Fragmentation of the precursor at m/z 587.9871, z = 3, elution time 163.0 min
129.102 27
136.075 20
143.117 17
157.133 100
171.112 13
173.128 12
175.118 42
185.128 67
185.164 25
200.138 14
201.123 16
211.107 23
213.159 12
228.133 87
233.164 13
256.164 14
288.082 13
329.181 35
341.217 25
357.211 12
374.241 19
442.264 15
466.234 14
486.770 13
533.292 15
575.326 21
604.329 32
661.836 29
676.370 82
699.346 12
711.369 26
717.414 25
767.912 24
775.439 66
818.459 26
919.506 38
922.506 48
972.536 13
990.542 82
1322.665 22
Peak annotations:
173.128: int(VT-CO)
175.118: y1
185.164: int(LV-CO)
200.138: a2
201.123: int(VT)
211.107: b2-NH3
213.159: int(LV)
228.133: b2
288.082: int(GDD)
341.217: b3
575.326: y4
661.836: y11^2+
676.370: y5
711.369: y12^2+
767.912: y13^2+
775.439: y6
922.506: y7
1322.665: y11
Putative IDs:
1. VQLVGDDLFVTNTK(+57.02)R: 70%
2. something else: 30%
Measured neutral mass: 1760.939 Da

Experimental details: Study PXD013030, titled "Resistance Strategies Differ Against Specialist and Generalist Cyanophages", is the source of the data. Sample conditions: organism: Synechococcus; treatment: cyanophage infection. Protein cleavage by trypsin. Instrument: Q Exactive (fragmentation by HCD).